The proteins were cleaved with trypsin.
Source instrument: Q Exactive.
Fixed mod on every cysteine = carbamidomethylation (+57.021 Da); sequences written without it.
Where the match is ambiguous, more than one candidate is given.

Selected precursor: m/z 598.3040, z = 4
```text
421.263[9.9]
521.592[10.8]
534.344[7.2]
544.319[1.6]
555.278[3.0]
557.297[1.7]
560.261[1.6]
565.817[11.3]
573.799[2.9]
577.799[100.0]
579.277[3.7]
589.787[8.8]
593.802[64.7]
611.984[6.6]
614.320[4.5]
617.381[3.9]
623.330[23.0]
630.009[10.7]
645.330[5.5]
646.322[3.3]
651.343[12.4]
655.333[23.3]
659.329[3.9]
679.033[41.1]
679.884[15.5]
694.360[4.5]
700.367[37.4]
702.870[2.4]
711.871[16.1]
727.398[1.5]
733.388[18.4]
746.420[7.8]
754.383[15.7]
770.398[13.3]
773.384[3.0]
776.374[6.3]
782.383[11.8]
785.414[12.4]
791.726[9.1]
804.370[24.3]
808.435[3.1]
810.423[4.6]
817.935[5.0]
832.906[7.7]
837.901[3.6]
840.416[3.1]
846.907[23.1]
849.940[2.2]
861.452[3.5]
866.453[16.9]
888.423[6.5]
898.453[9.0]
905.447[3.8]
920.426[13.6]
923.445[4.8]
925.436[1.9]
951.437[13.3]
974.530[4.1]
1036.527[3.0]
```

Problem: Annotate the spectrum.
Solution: y3 (421.263), y4 (534.344), b9-H2O²⁺ (589.787), p-H2O⁴⁺ (593.802), y5-CH4SO (617.381), y10-H2O²⁺ (646.322), y15³⁺ (651.343), y10²⁺ (655.333), y11-CH4SO²⁺ (679.884), y16³⁺ (700.367), y11-H2O²⁺ (702.870), y11²⁺ (711.871), b11²⁺ (733.388), y6-CH4SO (746.420), b12-NH3²⁺ (782.383), y12²⁺ (785.414), b6-NH3 (804.370), y6 (810.423), y13-CH4SO²⁺ (817.935), b13-NH3²⁺ (846.907), y13²⁺ (849.940), y7-CH4SO (861.452), y14²⁺ (898.453), b14-NH3²⁺ (920.426), y7 (925.436), b7-NH3 (951.437)

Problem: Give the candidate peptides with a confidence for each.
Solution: QYFRPEFLN[Deamidated]RLDEM[Oxidation]IVFR
Confidence: 95%

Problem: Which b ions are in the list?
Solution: b11.

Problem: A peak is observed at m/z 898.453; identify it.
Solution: That's y14²⁺ at m/z 898.453, in other words the last 14 residues (PEFLNRLDEMIVFR), charge 2+.

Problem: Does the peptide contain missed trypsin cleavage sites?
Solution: missed=1; after R10.

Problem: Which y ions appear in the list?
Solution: y3, y4, y6, y7, y10, y11, y12, y13, y14, y15 and y16.